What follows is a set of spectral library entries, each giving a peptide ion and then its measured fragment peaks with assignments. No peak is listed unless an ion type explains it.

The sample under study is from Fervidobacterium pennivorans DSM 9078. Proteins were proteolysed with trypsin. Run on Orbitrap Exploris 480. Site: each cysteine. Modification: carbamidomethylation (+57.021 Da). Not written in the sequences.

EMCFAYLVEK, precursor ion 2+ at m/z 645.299
133.043 | 100 (immonium C(cam));
120.081 | 89 (immonium F);
129.102 | 79 (y1-H2O);
147.113 | 55 (y1);
722.410 | 55 (y6);
233.095 | 43 (a2);
651.370 | 37 (y5);
136.076 | 37 (immonium Y);
869.471 | 37 (y7);
258.145 | 33 (y2-H2O);
488.308 | 33 (y4);
375.226 | 32 (y3);
1029.513 | 29 (y8);
379.142 | 27 (int. CFA);
276.155 | 26 (y2);
130.086 | 22 (y1-NH3)
Confidence in the match: 99%

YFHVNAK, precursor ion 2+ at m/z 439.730
136.076 | 100 (immonium Y);
129.102 | 45 (y1-H2O);
120.081 | 30 (immonium F);
568.320 | 27 (y5);
284.664 | 27 (y5^2+);
283.143 | 25 (a2);
332.192 | 21 (y3);
147.113 | 19 (y1);
431.262 | 18 (y4);
130.086 | 14 (y1-NH3);
358.198 | 12 (y6^2+);
237.135 | 10 (int. HV);
448.198 | 10 (b3);
715.390 | 9 (y6);
209.140 | 9 (int. HV-CO);
285.134 | 6 (int. FH);
218.150 | 6 (y2);
351.175 | 4 (int. HVN);
315.166 | 4 (y3-NH3)
Confidence in the match: 99%